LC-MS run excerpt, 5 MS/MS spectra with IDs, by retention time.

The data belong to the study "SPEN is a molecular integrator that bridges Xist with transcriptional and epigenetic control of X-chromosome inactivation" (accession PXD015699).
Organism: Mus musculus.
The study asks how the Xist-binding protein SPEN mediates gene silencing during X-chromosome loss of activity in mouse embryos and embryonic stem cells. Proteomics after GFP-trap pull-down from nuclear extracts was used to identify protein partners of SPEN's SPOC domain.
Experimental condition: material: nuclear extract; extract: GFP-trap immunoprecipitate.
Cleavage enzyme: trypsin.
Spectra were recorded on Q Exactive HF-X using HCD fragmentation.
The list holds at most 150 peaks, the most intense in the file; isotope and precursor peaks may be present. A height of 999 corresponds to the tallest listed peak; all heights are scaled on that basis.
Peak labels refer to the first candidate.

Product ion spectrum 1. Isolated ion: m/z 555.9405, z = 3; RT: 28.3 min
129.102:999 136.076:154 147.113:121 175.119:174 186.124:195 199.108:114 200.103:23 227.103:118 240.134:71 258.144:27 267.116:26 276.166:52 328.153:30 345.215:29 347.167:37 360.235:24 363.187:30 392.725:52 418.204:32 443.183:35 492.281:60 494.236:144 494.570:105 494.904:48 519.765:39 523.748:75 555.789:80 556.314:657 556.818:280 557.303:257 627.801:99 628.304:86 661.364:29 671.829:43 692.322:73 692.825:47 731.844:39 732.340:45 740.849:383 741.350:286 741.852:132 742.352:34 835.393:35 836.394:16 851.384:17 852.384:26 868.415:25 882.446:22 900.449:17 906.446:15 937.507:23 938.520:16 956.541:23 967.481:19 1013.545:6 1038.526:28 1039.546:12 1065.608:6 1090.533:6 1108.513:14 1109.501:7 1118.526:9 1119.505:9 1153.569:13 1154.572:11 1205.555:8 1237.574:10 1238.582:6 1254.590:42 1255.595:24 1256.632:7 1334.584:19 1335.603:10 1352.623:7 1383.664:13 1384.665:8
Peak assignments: y1 +K = 147.113, y3 +SE = 363.187, y7 = 868.415, y8 +V = 967.481, y9 +A = 1038.526, y9++ = 519.765, y11 +TD = 1254.590, y11++ = 627.801, y12++ +E = 692.322, y13++ +P = 740.849, y13+++ = 494.236, b2 +GK = 186.124, y1-H2O = 129.102, y2-H2O = 258.144, y7-NH3 = 851.384, y11-NH3 = 1237.574, y13-H2O++ = 731.844, y13-NH3++ = 732.340, internal-PET = 328.153, y13+++ isotope = 494.570, y13+++ 2nd isotope = 494.904, y11++ isotope = 628.304, y12++ isotope = 692.825, y13++ isotope = 741.350, y13++ 2nd isotope = 741.852, y13++ 3rd isotope = 742.352, y11-NH3 isotope = 1238.582, y11 isotope = 1255.595
Candidates: {"GKPETDAVDRSFSEK": 0.99}
Molecular formula: C70H112N20O27 | Calculated monoisotopic mass: 1664.8006 Da | Cleavages seen: 8 of 14 | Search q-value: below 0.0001

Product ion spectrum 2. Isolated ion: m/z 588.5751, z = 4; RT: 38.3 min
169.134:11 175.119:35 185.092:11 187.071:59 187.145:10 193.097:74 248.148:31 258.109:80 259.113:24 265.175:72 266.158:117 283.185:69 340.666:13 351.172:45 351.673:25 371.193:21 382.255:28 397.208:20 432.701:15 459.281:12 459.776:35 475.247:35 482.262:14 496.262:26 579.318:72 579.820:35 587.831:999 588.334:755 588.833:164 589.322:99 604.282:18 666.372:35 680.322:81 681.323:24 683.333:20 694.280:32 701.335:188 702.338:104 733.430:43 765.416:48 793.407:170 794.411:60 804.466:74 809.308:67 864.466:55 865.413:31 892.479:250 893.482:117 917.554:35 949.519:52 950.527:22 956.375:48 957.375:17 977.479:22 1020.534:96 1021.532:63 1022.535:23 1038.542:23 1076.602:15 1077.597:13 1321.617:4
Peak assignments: y1 +R = 175.119, y4 +HSP = 496.262, y6 +VA = 666.372, y9 +PSV = 949.519, b8++ = 482.262, b9 +L = 1076.602, y9 isotope = 950.527, b9 isotope = 1077.597
Candidates: {"MKEHRPALLPTQPSVVAHSPR": 0.90}
Molecular formula: C103H171N33O28S | Calculated monoisotopic mass: 2350.2692 Da | Cleavages seen: 6 of 20 | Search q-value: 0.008

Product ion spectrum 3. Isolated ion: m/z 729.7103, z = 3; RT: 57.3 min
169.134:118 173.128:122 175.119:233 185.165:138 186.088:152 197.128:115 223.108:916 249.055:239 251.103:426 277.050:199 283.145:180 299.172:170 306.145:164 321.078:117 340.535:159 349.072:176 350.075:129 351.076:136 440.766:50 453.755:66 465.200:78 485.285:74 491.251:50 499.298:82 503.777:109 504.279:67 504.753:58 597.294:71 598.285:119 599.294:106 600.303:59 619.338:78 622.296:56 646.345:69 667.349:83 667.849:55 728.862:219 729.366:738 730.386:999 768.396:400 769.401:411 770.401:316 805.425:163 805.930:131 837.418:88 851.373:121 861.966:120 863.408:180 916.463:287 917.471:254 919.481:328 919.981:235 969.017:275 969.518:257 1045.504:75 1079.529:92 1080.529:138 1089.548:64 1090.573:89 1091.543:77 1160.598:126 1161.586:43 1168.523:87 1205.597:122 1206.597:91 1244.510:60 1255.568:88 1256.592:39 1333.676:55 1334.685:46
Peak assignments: y6 = 619.338, y8 +DE = 863.408, y10 +KV = 1090.573, y11 +D = 1205.597, y12++ +K = 667.349, y14++ +YL = 805.425, y15++ +L = 861.966, y16++ +D = 919.481, y17++ +V = 969.017, y17+++ = 646.345, b2 +SY = 251.103, b4 +VD = 465.200, b9-H2O = 1079.529, b9-NH3 = 1080.529, a2 = 223.108, internal-YVDL = 491.251, y12++ isotope = 667.849, y14++ isotope = 805.930, y16++ isotope = 919.981, y17++ isotope = 969.518, y11 isotope = 1206.597
Candidates: {"SYVDLYLKDKVDETGNSLK": 0.99}
Molecular formula: C97H155N23O34 | Calculated monoisotopic mass: 2186.1107 Da | Cleavages seen: 9 of 18 | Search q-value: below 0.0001

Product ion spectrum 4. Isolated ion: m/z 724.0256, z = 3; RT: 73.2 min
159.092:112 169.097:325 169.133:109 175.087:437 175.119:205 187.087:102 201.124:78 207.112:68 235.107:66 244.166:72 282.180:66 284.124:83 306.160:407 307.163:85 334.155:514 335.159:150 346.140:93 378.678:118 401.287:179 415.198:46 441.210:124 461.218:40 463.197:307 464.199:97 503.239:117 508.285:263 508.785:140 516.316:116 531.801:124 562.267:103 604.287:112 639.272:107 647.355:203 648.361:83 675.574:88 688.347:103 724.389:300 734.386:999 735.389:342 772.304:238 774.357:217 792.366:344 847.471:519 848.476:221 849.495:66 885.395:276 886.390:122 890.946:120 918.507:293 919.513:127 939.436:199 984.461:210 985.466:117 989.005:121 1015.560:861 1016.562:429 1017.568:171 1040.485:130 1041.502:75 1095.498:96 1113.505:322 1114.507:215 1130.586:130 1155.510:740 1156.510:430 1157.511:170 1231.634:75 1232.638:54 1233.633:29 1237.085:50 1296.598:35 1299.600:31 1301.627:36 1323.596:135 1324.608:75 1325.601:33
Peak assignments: y1 +R = 175.119, y3 +LL = 401.287, y4 +D = 516.316, y5 +M = 647.355, y6 +S = 734.386, y7 +I = 847.471, y8 +A = 918.507, y9 +P = 1015.560, y9++ = 508.285, y10 +D = 1130.586, y11 +T = 1231.634, b4 = 503.239, b5 +T = 604.287, b7 +TS = 792.366, b8 +F = 939.436, b9 +T = 1040.485, b10 +D = 1155.510, b12 +PA = 1323.596, b16++ = 885.395, b7-H2O = 774.357, b8-H2O++ = 461.218, internal-PA = 169.097, internal-IS = 201.124, internal-SF-CO = 207.112, internal-SF = 235.107, internal-PAI = 282.180, internal-DPA = 284.124, y9++ isotope = 508.785, y5 isotope = 648.361, y6 isotope = 735.389, y7 isotope = 848.476, y8 isotope = 919.513, y9 isotope = 1016.562, y9 2nd isotope = 1017.568, b10 isotope = 1156.510, b10 2nd isotope = 1157.511, y11 isotope = 1232.638, y11 2nd isotope = 1233.633, b12 isotope = 1324.608, b12 2nd isotope = 1325.601
Candidates: {"RSQMTTSFTDPAISMDLLR": 0.99}
Molecular formula: C91H152N26O31S2 | Calculated monoisotopic mass: 2169.0558 Da | Cleavages seen: 13 of 18 | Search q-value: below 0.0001

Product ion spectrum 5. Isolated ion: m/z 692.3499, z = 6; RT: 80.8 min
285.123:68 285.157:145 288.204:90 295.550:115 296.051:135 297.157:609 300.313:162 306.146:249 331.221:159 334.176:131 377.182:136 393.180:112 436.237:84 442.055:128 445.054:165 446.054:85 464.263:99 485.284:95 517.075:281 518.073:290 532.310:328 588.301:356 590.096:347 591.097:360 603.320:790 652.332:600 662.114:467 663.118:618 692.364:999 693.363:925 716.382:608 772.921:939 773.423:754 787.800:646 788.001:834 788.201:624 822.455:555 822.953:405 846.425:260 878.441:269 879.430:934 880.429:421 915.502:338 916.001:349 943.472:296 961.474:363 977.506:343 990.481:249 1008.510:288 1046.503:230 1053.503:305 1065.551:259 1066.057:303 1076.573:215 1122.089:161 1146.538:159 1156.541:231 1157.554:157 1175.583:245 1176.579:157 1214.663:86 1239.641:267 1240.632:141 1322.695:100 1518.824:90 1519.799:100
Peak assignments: y2 +RR = 331.221, y11++ = 652.332, y12++ +K = 716.382, y13++ +L = 772.921, y14++ +V = 822.455, y15++ +W = 915.502, y18++ +NDA = 1065.551, y19++ +L = 1122.089, b3-H2O = 285.123, y13++ isotope = 773.423, y14++ isotope = 822.953, y15++ isotope = 916.001, y18++ isotope = 1066.057
Candidates: {"SQSDGDEKKPGPVMEHALLNDAWVLKEIQSTLEGDRR": 0.90}
Molecular formula: C177H286N52O61S | Calculated monoisotopic mass: 4148.0597 Da | Cleavages seen: 8 of 36 | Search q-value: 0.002